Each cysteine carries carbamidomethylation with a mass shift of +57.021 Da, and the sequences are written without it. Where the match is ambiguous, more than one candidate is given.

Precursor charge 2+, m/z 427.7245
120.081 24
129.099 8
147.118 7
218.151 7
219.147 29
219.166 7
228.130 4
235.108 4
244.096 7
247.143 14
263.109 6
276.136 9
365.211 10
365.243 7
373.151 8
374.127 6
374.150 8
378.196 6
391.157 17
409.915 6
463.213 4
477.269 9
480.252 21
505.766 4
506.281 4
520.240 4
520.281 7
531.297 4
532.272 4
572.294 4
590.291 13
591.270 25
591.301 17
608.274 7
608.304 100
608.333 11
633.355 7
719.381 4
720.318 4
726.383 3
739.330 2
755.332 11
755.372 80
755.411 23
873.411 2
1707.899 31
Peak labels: 218.151 = y2, 480.252 = y4, 608.304 = y5, 755.372 = y6, 378.196 = y6^2+, 247.143 = b2, 463.213 = y4-NH3, 590.291 = y5-H2O, 591.270 = y5-NH3, 219.147 = a2, 244.096 = internal-QD, 276.136 = internal-FQ, 120.081 = imm F
Candidate peptides:
- VFQDFAK (fairly confident, 95%)
Modifications: none
Monoisotopic mass: 853.4334 Da
Precursor error: +1.2 ppm
Bonds covered: 4 of 6
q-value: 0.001
Precursor neutral mass: 853.434 Da

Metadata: Protease: trypsin. MS used: TripleTOF 5600.